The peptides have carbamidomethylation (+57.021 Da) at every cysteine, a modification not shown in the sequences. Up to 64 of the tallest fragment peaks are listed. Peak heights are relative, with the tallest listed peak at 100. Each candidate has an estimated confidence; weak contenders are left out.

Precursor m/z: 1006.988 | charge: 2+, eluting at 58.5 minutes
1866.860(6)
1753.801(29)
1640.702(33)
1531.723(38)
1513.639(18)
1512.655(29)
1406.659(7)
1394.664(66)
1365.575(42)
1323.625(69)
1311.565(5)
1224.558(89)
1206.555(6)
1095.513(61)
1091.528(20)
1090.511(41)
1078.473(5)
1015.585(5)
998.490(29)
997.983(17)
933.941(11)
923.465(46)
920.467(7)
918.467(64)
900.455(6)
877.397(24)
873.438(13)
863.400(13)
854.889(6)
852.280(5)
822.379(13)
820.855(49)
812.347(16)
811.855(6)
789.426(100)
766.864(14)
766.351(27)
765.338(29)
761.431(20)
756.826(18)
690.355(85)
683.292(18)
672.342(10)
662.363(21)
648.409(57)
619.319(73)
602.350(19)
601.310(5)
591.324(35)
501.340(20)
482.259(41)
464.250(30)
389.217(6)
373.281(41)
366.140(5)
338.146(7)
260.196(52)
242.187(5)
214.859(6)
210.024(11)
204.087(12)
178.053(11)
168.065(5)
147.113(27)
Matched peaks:
147.113,y1
260.196,y2
373.281,y3
501.340,y4
648.409,y5
923.465,y7
1095.513,y9
1224.558,y10
1323.625,y11
1394.664,y12
1531.723,y13
482.259,b4
619.319,b5
690.355,b6
789.426,b7
918.467,b8
1090.511,b10
1365.575,b12
683.292,b12^2
1512.655,b13
756.826,b13^2
1640.702,b14
820.855,b14^2
1753.801,b15
877.397,b15^2
1866.860,b16
933.941,b16^2
242.187,y2-H2O
1206.555,y10-H2O
822.379,y14-NH3^2
464.250,b4-H2O
601.310,b5-H2O
672.342,b6-H2O
900.455,b8-H2O
811.855,b14-H2O^2
812.347,b14-NH3^2
591.324,a5
662.363,a6
761.431,a7
997.983,parent-H2O^2
338.146,internal-EHA
389.217,internal-FQL
998.490,parent-H2O^2+i
Proposed sequence: [Gln->pyro-Glu]-QLKEHAVEGDCDFQLLK
ID confidence: 99%
Molecular formula: C88H137N23O29S | Calculated monoisotopic mass: 2011.9673 Da | Explained intensity: 86% | Cleavages seen: 11 of 16 | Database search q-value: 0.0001 | Species: Homo sapiens | Measured neutral mass: 2011.961 Da

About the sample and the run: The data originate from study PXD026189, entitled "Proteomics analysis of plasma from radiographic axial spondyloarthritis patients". Taxon: Homo sapiens. Experimental condition: material: depleted plasma; treatment: adalimumab; clinical group: axial spondyloarthritis, non-responder. Cleavage enzyme: trypsin. The instrument used was Q Exactive HF.